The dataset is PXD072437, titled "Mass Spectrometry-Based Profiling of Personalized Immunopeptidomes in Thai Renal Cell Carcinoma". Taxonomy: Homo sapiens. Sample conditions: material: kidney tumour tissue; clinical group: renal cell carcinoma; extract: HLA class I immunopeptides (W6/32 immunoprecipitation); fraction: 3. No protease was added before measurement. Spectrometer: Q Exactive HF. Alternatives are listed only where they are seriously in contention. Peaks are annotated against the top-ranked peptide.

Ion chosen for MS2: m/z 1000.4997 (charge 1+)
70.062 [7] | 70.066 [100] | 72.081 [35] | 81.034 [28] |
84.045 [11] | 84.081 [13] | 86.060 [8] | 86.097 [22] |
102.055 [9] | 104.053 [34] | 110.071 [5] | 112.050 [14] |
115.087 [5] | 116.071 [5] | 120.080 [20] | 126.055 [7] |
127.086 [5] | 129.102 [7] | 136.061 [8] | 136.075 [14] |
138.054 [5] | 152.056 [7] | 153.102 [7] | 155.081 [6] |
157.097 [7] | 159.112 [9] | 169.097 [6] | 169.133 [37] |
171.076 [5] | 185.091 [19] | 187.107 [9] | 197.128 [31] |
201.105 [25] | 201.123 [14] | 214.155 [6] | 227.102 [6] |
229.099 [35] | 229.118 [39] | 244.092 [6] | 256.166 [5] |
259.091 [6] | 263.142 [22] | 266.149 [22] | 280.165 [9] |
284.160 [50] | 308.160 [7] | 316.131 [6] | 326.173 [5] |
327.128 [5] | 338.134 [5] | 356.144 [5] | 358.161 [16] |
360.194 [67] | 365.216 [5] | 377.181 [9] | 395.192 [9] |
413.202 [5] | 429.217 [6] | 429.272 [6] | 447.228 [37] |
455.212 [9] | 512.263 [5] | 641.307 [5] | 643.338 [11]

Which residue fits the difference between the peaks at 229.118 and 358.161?
The spacing comes out at 129.043. That corresponds to glutamate (E), residue mass 129.043.

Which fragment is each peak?
m/z 70.066: imm. P
m/z 72.081: imm. V
m/z 84.045: imm. E-H2O
m/z 86.097: imm. L/I
m/z 102.055: imm. E
m/z 104.053: imm. M
m/z 157.097: internal-SP-CO
m/z 159.112: internal-VS-CO
m/z 169.097: internal-VS-H2O
m/z 169.133: internal-PV-CO
m/z 185.091: internal-SP
m/z 187.107: internal-VS
m/z 197.128: internal-PV
m/z 201.105: internal-PM-CO
m/z 201.123: a2
m/z 227.102: internal-EP
m/z 229.099: internal-PM
m/z 229.118: b2
m/z 259.091: internal-EE
m/z 263.142: y2
m/z 266.149: internal-PVS-H2O
m/z 284.160: internal-PVS
m/z 308.160: internal-EPV-H2O
m/z 316.131: internal-SPM
m/z 326.173: internal-EPV
m/z 338.134: internal-EEP-H2O
m/z 356.144: internal-EEP
m/z 358.161: b3
m/z 360.194: y3
m/z 413.202: internal-EPVS
m/z 429.217: y4-H2O
m/z 447.228: y4
m/z 455.212: b4
m/z 641.307: b6
m/z 643.338: y6

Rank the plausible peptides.
VEEPVSPML - 99%